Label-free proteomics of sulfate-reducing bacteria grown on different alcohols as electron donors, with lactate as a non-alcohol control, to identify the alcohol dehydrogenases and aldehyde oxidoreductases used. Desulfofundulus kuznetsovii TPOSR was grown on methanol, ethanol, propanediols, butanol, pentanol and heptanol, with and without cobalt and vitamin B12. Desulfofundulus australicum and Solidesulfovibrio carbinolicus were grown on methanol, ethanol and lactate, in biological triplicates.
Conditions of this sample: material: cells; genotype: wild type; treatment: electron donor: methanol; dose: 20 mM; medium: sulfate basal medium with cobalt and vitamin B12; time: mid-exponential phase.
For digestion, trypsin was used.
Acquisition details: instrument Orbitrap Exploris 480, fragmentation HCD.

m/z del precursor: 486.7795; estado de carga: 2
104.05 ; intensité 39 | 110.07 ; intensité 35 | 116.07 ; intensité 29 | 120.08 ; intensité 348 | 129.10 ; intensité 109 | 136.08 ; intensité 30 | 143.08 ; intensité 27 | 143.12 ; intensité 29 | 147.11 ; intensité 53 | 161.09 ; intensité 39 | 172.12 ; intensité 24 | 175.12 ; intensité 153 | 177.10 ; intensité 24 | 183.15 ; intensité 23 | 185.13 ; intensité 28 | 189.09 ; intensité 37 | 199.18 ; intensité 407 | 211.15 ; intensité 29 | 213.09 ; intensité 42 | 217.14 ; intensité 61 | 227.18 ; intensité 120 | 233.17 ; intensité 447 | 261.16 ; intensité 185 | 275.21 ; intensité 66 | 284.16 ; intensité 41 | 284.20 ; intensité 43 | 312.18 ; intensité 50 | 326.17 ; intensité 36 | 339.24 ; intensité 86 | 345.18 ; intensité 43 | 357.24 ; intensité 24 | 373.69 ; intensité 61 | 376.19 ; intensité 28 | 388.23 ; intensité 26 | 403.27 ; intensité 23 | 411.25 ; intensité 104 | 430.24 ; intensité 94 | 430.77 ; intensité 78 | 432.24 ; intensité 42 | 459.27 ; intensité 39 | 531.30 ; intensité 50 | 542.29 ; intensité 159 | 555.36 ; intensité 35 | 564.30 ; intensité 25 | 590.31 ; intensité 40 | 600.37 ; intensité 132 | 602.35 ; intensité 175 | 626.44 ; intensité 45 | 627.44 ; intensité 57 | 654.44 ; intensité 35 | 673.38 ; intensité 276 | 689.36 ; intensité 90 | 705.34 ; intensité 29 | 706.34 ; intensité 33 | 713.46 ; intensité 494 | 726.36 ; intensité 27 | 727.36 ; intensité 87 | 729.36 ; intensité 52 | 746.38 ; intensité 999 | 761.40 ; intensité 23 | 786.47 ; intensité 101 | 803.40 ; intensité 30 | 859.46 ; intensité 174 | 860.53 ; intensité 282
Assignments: 104.05 (immonium M), 110.07 (immonium H), 120.08 (immonium F), 175.12 (y1), 199.18 (a2), 227.18 (b2), 284.20 (b3), 312.18 (y2), 345.18 (y5++), 373.69 (y6++), 411.25 (y3), 430.24 (y7++), 542.29 (y4), 689.36 (y5), 729.36 (y6-NH3), 746.38 (y6), 859.46 (y7)
Leading candidate: LLGFMVHR
Reliability: almost certain, 99%
Modified residues: none
Formula: C45H73N13O9S
Calculated monoisotopic mass: 971.5375 Da
Explained intensity: 45%
Backbone bonds with an ion: 7 of 7
From protein: Peptidylprolyl isomerase (C3Y92_09950, A0A4P6I182)
Observed mass: 971.544 Da
Order not fixed by the main ion series: none
Likely also present: RLVVSVPDMAAAAR (3+), giving 388.23 (y4), 459.27 (y5), 555.36 (b5), 590.31 (y6), 654.44 (b6), 705.34 (y7)